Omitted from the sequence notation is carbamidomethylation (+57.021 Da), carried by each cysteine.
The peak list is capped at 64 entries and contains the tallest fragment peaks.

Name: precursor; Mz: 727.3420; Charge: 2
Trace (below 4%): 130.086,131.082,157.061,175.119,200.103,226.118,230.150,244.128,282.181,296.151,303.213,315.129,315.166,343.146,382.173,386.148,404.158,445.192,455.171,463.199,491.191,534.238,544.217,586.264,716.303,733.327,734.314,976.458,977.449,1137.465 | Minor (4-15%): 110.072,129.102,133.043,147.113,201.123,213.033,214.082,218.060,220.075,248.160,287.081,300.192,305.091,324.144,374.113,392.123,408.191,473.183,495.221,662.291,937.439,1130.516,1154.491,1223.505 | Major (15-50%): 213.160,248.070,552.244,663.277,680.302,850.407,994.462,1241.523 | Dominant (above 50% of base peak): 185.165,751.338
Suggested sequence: VISCGSVAQGSCTK - near certain, 99%
Mods: only the fixed ones
Molecular formula: C57H100N18O22S2
Cleavages seen: 12 of 13
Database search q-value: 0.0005
Precursor neutral mass: 1452.669 Da
Matched peaks:
185.165,a2
751.338,y7
1241.523,y12
552.244,y5
994.462,y10
213.160,b2
663.277,y6-NH3
680.302,y6
850.407,y8
248.070,int SC
1154.491,y11
937.439,y9
408.191,y3
305.091,int SCG
495.221,y4
287.081,int SCG-H2O
248.160,y2
133.043,C(cam) immonium
300.192,b3
147.113,y1
1223.505,y12-H2O
129.102,y1-H2O
220.075,int SC-CO
662.291,y6-H2O
201.123,int IS
218.060,int CG
392.123,int SCGS
226.118,int GSV-H2O
534.238,y5-H2O
130.086,y1-NH3
976.458,y10-H2O
282.181,b3-H2O
734.314,y7-NH3
733.327,y7-H2O
404.158,int CGSV
1137.465,y11-NH3
586.264,b6-H2O
230.150,y2-H2O
315.166,int GSVA
200.103,int AQ
244.128,int GSV

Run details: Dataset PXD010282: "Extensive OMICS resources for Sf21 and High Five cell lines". Species in the dataset: Spodoptera frugiperda and Trichoplusia ni. Sample details: strain: Sf21; material: cells; extract: tryptic peptides, high pH reversed-phase prefractionated; method: MaxQuant Andromeda peak list, HCD FTMS. Protease for the digest: trypsin. Fragment peaks have been charge-reduced to 1+ wherever their charge could be determined.